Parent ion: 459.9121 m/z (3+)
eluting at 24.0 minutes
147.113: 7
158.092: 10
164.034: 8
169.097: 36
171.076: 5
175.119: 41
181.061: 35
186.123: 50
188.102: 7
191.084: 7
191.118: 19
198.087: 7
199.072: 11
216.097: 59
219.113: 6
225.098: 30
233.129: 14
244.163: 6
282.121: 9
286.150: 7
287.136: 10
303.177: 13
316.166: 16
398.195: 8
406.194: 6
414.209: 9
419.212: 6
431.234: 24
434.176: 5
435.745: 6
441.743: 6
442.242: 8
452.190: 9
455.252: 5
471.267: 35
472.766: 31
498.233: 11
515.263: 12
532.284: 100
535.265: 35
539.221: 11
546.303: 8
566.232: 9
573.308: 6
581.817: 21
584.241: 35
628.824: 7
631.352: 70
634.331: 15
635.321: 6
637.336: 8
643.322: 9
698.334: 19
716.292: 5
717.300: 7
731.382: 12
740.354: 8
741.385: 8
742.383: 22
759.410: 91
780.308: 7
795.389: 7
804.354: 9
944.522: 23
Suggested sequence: SQAFK(cam)QVTQQR
How sure: 90%
Molecular formula: C58H96N20O19
Monoisotopic mass: 1376.7161 Da
Share of listed intensity explained: 52%
Bond coverage: 9 of 10
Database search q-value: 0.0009
Species: Cupriavidus metallidurans
Measured neutral mass: 1376.714 Da
Peak identities:
158.092	y1-NH3
175.119	y1
188.102	a2
191.118	int(AF-CO)
198.087	b2-H2O
199.072	b2-NH3
216.097	b2
219.113	int(AF)
286.150	y2-NH3
287.136	b3
303.177	y2
414.209	y3-NH3
431.234	y3
472.766	y7++
532.284	y4
546.303	y8++
573.308	y9-NH3++
581.817	y9++
631.352	y5
637.336	y10-NH3++
742.383	y6-NH3
759.410	y6
944.522	y7

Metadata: The sample was obtained from Cupriavidus metallidurans CH34. Sample conditions: medium: Tris-buffered mineral salt medium with sodium gluconate. Digest: trypsin. Spectra from Orbitrap Exploris 480, fragmentation method HCD.